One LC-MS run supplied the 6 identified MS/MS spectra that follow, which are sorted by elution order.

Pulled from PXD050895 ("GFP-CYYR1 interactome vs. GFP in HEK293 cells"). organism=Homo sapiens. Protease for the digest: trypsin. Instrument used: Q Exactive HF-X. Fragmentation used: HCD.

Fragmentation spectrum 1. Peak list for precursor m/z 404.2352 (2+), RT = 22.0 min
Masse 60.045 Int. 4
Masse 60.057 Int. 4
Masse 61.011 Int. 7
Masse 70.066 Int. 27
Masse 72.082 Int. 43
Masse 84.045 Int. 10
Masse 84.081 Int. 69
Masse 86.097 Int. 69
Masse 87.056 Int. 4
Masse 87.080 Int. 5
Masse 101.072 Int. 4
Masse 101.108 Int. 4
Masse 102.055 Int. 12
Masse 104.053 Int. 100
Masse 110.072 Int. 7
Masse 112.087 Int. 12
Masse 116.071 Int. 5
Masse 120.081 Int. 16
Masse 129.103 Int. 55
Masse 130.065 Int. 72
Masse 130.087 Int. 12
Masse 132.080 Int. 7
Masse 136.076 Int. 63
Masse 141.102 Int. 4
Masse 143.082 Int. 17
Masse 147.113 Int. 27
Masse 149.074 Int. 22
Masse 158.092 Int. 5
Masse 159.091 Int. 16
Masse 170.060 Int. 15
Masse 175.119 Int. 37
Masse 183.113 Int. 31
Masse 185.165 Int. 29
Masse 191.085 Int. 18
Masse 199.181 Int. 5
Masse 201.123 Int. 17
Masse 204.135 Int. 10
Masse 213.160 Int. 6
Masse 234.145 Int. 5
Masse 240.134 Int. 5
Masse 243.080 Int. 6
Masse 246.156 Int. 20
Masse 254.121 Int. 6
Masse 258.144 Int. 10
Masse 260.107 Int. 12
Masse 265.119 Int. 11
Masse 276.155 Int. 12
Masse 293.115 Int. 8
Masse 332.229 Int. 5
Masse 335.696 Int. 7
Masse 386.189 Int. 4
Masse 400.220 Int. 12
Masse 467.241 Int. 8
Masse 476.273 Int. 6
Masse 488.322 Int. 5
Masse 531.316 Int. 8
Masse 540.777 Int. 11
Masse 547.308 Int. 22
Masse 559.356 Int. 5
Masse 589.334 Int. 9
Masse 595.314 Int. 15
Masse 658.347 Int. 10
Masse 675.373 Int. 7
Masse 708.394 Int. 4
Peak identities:
y1	147.113
y5	595.314
y6	708.394
b2	213.160
y1-H2O	129.103
y1-NH3	130.087
y5-CH4SO	531.316
a2	185.165
Imm-V	72.082
Imm-K-NH3	84.081
Imm-L/I	86.097
Imm-K	101.108
Imm-M	104.053
Rank 1: VIVM[+15.9949]TTK
Posterior probability: 0.85
Other contenders: VIDYAVK (prob. 0.05)
More than one peptide fits the precursor and some of the fragments.

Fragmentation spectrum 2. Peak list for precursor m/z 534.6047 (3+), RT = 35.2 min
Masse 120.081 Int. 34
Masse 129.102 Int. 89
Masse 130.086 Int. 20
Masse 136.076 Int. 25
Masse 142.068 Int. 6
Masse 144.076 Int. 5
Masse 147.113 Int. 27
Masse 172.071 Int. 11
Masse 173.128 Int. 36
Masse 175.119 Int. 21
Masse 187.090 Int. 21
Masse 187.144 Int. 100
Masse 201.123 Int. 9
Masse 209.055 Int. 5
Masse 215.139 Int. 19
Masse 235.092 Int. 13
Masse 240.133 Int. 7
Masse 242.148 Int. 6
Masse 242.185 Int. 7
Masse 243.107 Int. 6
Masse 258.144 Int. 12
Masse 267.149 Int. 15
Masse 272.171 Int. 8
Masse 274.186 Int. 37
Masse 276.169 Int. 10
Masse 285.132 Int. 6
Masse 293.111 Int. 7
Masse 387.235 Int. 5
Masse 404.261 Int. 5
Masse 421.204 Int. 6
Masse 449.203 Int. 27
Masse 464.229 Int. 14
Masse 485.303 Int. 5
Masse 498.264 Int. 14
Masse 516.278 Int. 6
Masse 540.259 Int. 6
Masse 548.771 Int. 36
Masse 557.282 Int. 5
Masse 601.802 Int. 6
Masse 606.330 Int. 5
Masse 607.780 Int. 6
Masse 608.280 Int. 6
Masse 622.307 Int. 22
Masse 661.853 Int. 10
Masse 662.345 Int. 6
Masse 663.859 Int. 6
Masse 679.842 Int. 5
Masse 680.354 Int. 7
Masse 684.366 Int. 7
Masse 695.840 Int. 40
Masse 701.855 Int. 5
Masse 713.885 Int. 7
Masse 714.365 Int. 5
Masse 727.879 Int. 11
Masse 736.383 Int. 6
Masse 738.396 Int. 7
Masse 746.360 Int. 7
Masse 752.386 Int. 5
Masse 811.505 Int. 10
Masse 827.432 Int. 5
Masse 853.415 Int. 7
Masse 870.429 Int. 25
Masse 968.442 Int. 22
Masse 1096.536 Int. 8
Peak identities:
y1	147.113
y4	485.303
y7	811.505
y11^2+	606.330
b11^2+	607.780
y1-H2O	129.102
y1-NH3	130.086
y2-NH3	258.144
y12-NH3^2+	661.853
a2	235.092
b11^2+ 13C	608.280
Rank 1: MMQAEEAPKTPLQK
Posterior probability: 0.90

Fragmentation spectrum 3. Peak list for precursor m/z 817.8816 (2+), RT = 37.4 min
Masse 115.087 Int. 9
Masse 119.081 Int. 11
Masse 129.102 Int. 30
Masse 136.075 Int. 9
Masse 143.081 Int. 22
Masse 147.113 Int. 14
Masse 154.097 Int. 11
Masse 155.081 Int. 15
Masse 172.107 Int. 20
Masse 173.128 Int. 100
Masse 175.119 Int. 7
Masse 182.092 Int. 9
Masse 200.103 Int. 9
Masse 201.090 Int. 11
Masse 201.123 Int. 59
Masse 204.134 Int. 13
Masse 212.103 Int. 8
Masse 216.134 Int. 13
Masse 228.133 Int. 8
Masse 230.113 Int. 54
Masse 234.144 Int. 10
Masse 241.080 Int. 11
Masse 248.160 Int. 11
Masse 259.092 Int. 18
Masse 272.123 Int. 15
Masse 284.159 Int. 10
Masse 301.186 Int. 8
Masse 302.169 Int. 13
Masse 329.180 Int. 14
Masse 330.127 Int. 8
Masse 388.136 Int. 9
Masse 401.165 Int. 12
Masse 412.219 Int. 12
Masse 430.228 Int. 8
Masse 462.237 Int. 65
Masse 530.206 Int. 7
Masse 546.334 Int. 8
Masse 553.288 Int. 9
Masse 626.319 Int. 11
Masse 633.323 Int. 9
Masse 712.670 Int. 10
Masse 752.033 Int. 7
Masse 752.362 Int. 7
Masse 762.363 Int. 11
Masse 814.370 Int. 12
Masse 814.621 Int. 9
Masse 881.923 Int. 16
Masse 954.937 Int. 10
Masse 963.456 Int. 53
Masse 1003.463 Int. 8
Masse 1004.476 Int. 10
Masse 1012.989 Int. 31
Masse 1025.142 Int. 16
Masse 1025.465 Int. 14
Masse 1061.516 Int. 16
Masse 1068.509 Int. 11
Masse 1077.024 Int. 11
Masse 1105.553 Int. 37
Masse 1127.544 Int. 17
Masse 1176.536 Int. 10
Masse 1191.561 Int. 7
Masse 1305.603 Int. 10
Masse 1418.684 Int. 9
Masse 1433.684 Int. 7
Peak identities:
y1	147.113
y2	234.144
y4	462.237
y11	1105.553
b2	143.081
b3	272.123
b4	401.165
b5	530.206
y1-H2O	129.102
y2-H2O	216.134
a2	115.087
internal-AEE	330.127
internal-EEE	388.136
Rank 1: AAEEEPSTSATVPMSK
Posterior probability: 0.90
Likely interfering peptide: SLTQVYESKLEDGNKEQEQTK/3 at m/z 818.74, with b2 201.123, y2 248.160, b3 302.169, b4 430.228, y5 633.323, y6 762.363, y9 1061.516

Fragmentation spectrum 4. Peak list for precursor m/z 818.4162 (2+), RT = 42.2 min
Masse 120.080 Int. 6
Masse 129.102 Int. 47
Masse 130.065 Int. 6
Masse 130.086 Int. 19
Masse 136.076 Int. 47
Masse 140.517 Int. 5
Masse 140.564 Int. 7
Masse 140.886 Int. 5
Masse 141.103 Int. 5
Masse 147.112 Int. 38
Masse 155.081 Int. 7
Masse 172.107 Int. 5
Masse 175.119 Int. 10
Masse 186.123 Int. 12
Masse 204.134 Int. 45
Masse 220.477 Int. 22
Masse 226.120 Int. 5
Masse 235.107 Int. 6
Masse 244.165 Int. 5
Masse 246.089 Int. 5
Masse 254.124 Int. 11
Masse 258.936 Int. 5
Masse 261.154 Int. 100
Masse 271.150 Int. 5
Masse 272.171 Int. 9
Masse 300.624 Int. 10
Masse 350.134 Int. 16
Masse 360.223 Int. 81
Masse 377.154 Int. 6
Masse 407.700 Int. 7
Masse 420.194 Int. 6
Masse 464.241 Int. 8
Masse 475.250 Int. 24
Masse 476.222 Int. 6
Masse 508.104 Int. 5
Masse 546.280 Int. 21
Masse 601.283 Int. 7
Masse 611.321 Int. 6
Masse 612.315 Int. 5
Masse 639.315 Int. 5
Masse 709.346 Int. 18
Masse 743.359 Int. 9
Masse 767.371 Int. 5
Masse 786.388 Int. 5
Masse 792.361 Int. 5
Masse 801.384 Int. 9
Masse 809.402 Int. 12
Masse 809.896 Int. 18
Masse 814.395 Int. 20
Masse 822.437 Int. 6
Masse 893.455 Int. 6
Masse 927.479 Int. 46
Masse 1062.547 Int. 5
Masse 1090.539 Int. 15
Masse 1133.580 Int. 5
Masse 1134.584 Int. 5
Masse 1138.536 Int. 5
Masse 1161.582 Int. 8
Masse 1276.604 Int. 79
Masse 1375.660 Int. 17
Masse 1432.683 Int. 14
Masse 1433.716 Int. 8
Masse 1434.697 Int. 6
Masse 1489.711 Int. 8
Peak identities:
y1	147.112
y2	204.134
y3	261.154
y4	360.223
y5	475.250
y6	546.280
y7	709.346
y8	822.437
y9	893.455
y11	1138.536
b2	271.150
b5	612.315
b6	743.359
b7	814.395
b7^2+	407.700
b8	927.479
b8^2+	464.241
b9	1090.539
b10	1161.582
b11	1276.604
b12	1375.660
b13	1432.683
b14	1489.711
y1-H2O	129.102
y1-NH3	130.086
y2-H2O	186.123
b2-NH3	254.124
a9	1062.547
a10	1133.580
precursor-H2O^2+	809.402
precursor-NH3^2+	809.896
internal-YA	235.107
internal-NM	246.089
internal-YAD	350.134
Imm-Y	136.076
a10 13C	1134.584
Rank 1: NRVQNMALYADVGGK
Posterior probability: 0.99

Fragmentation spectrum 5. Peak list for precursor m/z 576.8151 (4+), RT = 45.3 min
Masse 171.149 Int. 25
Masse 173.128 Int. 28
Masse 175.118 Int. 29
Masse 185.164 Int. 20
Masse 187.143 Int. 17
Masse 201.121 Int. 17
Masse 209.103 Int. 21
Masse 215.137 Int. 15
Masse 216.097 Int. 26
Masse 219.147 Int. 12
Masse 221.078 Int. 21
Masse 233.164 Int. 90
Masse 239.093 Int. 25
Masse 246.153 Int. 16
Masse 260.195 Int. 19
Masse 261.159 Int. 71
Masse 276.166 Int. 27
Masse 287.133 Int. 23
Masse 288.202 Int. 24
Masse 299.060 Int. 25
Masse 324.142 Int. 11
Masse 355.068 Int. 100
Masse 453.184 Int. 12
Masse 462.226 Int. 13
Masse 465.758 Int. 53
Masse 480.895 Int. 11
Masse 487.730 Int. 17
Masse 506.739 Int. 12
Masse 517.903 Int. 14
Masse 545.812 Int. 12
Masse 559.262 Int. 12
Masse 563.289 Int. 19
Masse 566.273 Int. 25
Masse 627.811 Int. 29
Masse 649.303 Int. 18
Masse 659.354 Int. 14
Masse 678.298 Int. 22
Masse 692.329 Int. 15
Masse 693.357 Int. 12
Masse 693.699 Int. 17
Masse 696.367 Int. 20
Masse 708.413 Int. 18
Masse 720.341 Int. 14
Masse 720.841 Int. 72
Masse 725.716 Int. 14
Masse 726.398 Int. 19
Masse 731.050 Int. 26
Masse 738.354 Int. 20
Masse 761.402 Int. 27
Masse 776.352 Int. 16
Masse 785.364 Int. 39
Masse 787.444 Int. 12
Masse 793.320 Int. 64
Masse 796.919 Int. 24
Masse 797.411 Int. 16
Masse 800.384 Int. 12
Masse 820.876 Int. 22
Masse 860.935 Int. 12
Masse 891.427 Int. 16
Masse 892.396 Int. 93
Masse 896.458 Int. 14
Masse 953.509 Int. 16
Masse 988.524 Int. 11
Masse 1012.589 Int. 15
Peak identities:
y2	260.195
y7	787.444
y9	1012.589
y15^2+	860.935
y16^2+	896.458
y18^2+	988.524
y18^3+	659.354
y20^3+	731.050
b2	201.121
a2	173.128
Rank 1: ISQALASKENSYPKEADIVIK
Posterior probability: 0.90
Likely interfering peptide: LFVDTDADTR/2 at m/z 576.78, with y1 175.118, b2 261.159, y2 276.166, y4 462.226, y6 678.298, y7 793.320, y8 892.396

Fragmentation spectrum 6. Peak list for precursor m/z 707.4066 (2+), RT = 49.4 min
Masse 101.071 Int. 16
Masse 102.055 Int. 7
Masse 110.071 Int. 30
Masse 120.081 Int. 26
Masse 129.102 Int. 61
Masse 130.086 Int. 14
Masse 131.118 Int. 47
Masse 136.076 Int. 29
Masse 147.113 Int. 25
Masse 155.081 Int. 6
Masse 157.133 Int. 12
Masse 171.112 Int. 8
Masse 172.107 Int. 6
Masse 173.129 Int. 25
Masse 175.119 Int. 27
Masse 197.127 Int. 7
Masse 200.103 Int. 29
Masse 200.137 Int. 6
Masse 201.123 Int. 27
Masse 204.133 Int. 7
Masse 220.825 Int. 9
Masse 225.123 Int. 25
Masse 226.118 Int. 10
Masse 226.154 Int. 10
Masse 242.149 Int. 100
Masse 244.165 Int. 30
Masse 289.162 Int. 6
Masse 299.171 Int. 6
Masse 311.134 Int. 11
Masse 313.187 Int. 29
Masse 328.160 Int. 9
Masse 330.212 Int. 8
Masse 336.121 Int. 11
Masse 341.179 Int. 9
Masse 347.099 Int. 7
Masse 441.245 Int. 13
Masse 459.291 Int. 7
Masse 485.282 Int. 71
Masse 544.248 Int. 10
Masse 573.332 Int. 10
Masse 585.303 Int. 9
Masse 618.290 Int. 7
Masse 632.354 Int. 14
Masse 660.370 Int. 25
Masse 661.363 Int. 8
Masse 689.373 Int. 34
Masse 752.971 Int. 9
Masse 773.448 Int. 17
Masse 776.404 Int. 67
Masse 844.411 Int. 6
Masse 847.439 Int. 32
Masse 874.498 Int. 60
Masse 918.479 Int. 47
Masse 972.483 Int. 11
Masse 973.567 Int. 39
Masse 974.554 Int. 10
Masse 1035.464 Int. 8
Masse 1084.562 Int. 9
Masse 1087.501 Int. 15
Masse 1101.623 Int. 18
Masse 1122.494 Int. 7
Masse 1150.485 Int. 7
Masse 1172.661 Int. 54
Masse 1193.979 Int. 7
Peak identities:
y1	147.113
y4	459.291
y5	573.332
y6	660.370
y7	773.448
y8	874.498
y9	973.567
y10	1101.623
y11	1172.661
b2	242.149
b3	313.187
b4	441.245
y1-H2O	129.102
y1-NH3	130.086
b2-NH3	225.123
internal-AQV	299.171
internal-QAQ	328.160
Imm-Q	101.071
Rank 1: LQAQVTLSNAQLK
Posterior probability: 0.99